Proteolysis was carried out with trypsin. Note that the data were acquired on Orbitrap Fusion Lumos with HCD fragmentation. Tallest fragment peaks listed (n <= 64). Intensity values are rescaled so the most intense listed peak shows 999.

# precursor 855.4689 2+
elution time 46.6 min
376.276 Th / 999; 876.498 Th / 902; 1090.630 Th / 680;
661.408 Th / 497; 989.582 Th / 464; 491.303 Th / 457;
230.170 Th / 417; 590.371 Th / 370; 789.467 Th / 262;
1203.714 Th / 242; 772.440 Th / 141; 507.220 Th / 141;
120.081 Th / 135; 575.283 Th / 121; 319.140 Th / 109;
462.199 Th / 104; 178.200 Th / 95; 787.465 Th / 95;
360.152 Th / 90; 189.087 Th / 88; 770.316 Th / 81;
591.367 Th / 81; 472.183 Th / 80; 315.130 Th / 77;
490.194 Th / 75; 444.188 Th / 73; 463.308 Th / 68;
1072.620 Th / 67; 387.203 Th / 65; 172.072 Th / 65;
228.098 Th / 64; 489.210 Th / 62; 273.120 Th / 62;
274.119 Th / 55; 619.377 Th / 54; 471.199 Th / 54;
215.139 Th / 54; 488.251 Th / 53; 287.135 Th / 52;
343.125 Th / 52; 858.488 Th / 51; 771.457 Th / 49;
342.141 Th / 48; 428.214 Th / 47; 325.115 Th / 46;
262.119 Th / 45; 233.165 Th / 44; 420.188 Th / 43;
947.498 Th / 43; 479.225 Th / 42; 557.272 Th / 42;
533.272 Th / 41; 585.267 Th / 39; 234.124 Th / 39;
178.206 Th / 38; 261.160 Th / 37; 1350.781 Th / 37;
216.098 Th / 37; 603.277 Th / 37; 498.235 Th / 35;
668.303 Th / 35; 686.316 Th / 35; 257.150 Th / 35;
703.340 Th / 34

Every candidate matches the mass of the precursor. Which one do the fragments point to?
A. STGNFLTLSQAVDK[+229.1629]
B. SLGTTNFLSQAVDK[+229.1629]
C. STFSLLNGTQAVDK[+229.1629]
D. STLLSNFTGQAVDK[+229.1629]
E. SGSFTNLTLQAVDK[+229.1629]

STGNFLTLSQAVDK[+229.1629], choice A. How many b and y ions does each candidate match? 13 for A, 7 for B, 6 for C, 6 for D and 5 for E.

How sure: 99%
Identified fragments: 120.08 = imm. F, 172.07 = int. GN, 189.09 = b2, 215.14 = int. LT, 216.10 = int. SQ, 228.10 = b3-H2O, 230.17 = tag ion, 233.17 = int. FL-CO, 234.12 = int. NF-CO, 261.16 = int. FL, 262.12 = int. NF, 273.12 = int. TGN, 287.14 = int. SQA, 319.14 = int. GNF, 342.14 = b4-H2O, 343.13 = b4-NH3, 360.15 = b4, 376.28 = y1, 420.19 = int. TGNF, 479.23 = a5, 489.21 = b5-H2O, 490.19 = b5-NH3, 491.30 = y2, 507.22 = b5, 590.37 = y3, 603.28 = b6-NH3, 661.41 = y4, 703.34 = b7-H2O, 771.46 = y5-H2O, 772.44 = y5-NH3, 789.47 = y5, 858.49 = y6-H2O, 876.50 = y6, 989.58 = y7, 1072.62 = y8-H2O, 1090.63 = y8, 1203.71 = y9, 1350.78 = y10